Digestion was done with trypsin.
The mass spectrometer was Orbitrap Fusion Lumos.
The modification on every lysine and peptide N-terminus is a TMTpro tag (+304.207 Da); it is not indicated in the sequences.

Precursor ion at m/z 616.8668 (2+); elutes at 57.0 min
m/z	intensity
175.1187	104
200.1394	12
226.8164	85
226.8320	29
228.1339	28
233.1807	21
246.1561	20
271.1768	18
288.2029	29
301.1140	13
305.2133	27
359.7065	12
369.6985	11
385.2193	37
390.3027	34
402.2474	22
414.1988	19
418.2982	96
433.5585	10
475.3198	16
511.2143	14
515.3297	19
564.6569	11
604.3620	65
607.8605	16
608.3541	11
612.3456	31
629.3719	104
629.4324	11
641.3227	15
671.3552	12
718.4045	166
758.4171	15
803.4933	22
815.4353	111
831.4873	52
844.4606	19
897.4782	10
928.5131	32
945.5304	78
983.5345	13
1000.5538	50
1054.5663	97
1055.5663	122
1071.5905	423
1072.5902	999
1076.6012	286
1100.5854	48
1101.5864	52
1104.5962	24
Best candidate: IGENINIR
How sure: confident, 99%
Mods: only the fixed ones | Elemental formula: C47[13C]7H94N14[15N]2O16 | Theoretical neutral mass: 1231.7209 Da | Precursor error: -1.5 ppm | Explained intensity: 32% | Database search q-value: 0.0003 | Measured neutral mass: 1231.719 Da | Order not fixed by the main ion series: none
Fragment ions: 175.1187 y1; 271.1768 y2-NH3; 288.2029 y2; 301.1140 GEN internal; 305.2133 tag ion; 385.2193 y3-NH3; 390.3027 a1; 402.2474 y3; 414.1988 GENI internal; 418.2982 b1; 475.3198 b2; 515.3297 y4; 604.3620 b3; 607.8605 precursor-H2O 2+; 608.3541 precursor-NH3 2+; 612.3456 y5-NH3; 629.3719 y5; 718.4045 b4; 758.4171 y6; 803.4933 a5; 815.4353 y7; 831.4873 b5; 928.5131 b6-NH3; 945.5304 b6